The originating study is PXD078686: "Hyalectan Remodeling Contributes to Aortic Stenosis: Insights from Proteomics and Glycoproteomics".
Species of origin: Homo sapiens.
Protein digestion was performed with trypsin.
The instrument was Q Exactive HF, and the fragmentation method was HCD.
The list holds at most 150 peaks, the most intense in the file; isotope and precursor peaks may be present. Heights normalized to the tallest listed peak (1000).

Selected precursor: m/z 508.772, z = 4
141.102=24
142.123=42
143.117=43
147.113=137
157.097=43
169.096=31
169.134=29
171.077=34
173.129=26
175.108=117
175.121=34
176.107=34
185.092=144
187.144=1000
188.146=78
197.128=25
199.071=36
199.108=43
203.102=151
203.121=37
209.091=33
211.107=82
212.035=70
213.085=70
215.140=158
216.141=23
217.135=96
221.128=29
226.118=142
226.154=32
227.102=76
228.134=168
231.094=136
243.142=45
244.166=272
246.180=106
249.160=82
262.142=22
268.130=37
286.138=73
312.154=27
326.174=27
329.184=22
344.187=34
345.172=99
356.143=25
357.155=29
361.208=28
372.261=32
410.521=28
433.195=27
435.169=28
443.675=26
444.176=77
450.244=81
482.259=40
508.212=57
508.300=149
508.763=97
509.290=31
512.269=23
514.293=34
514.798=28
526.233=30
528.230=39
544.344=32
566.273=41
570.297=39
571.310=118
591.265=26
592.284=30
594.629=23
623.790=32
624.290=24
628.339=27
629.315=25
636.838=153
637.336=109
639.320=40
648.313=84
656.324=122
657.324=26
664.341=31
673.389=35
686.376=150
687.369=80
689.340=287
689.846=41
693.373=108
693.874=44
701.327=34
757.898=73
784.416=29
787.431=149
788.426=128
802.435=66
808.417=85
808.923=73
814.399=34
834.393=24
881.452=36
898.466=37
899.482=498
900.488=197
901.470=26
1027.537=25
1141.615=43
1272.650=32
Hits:
- TITTTEIMNKPEETAKPK: confident
Modifications: none
Theoretical neutral mass: 2031.0558 Da
Cleavages seen: 14 of 17
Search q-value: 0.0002
Measured neutral mass: 2031.059 Da
Order not fixed by the main ion series: T1-I2, T14-A15
Fragment assignments:
y1: 147.113
internal TT-CO: 175.108
internal TT-H2O: 185.092
a2: 187.144
a2 isotope: 188.146
b2-H2O: 197.128
internal PE-CO: 199.108
internal TT: 203.102
internal PE-H2O: 209.091
b2: 215.140
b2 isotope: 216.141
y2-H2O: 226.154
internal PE: 227.102
y2: 244.166
internal PEE: 356.143
y3: 372.261
internal TTTE: 433.195
y8++: 450.244
y9++: 514.293
y9++ isotope: 514.798
internal PEETA: 528.230
y5: 544.344
y10++: 571.310
b17+++: 629.315
y11++: 636.838
y11++ isotope: 637.336
internal PEETAK: 656.324
internal PEETAK isotope: 657.324
y6: 673.389
y12++: 693.373
y12++ isotope: 693.874
y13++: 757.898
y7-H2O: 784.416
y7: 802.435
y14++: 808.417
y14++ isotope: 808.923
y8: 899.482
y8 isotope: 900.488
y10: 1141.615
y11: 1272.650